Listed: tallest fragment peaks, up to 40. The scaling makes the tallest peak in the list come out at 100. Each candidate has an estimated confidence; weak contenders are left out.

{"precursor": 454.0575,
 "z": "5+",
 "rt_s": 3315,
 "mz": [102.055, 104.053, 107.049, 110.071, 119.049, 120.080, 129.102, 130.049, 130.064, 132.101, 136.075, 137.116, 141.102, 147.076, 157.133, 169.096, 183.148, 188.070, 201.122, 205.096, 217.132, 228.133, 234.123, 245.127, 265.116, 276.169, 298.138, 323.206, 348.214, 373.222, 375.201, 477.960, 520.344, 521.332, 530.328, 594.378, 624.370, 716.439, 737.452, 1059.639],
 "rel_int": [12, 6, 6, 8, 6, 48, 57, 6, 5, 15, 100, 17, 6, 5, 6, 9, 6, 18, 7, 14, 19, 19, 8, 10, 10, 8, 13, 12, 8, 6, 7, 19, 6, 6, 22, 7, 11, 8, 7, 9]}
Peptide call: INFPAEYPFKPPKITFKTK
Match confidence: probable, 90%
Not ruled out: -
Calculated mass: 2265.2562 Da
Observed mass: 2265.251 Da
Residues the ladder does not order: I1-N2, P4-Y7, P8-F9, P11-K13, T15-K19
What each peak is: 102.055: immonium E; 120.080: immonium F; 129.102: y1-H2O; 136.075: immonium Y; 141.102: int PA-CO; 169.096: int PA; 217.132: int FP-CO; 228.133: b2; 245.127: int FP; 276.169: int FK; 298.138: int PAE; 323.206: int KPP; 373.222: int PFK; 375.201: b3; 477.960: y12^3; 521.332: y9-H2O^2; 530.328: y9^2; 594.378: y10^2; 624.370: y5; 716.439: y12^2; 737.452: y6; 1059.639: y9

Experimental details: The origin of the sample is Homo sapiens. Recorded for this sample: material: cell lysate; method: SILAC, Q Exactive; silac pair: MCF-10A vs MCF-7. The fragmentation method was HCD.